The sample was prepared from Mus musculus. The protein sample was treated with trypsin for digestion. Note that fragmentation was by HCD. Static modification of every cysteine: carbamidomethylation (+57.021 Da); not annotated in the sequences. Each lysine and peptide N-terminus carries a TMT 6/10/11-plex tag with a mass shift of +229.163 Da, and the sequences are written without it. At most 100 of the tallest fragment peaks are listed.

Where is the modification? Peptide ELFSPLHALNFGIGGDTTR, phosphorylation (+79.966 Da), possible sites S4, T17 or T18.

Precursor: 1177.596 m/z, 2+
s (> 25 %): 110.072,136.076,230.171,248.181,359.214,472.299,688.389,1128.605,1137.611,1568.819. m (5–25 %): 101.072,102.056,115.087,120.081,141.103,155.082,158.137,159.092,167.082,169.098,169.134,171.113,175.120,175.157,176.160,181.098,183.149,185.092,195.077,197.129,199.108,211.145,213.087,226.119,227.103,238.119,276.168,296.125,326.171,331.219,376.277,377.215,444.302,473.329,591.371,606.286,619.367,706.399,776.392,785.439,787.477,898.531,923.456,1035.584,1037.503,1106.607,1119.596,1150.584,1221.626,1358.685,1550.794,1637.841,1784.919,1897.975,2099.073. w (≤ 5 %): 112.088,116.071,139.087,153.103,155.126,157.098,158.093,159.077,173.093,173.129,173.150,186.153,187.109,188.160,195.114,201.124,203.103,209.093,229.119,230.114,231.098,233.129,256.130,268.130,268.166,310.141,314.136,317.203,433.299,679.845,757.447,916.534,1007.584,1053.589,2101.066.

Fits S4, not T17: y3 at 377.215, y12 at 1221.626 and y15 at 1568.819. The ions y3 at 377.215, y12 at 1221.626 and y15 at 1568.819 fit S4 and not T18. ELFS(ph)PLHALNFGIGGDTTR, modified at S4.

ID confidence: very high, 99%
Identified fragments: E immonium at 102.06, H immonium at 110.07, R-NH3 immonium at 112.09, F immonium at 120.08, y1-NH3 at 158.09, internal-GI at 171.11, y1 at 175.12, internal-PL-CO at 183.15, internal-TT-H2O at 185.09, internal-TT at 203.10, internal-PL at 211.15, cleaved tag at 230.17, y2 at 276.17, a1 at 331.22, b1 at 359.21, y3 at 377.22, a2 at 444.30, b2 at 472.30, a3 at 591.37, y6 at 606.29, b3 at 619.37, y13++ at 679.85, b4-H3PO4 at 688.39, y8 at 776.39, b5-H3PO4 at 785.44, b6-H3PO4 at 898.53, y9 at 923.46, b7-H3PO4 at 1035.58, y10 at 1037.50, prec-H3PO4++ at 1128.61, y11 at 1150.58, y12 at 1221.63, y13 at 1358.69, y15 at 1568.82, y16-H3PO4 at 1637.84, y17-H3PO4 at 1784.92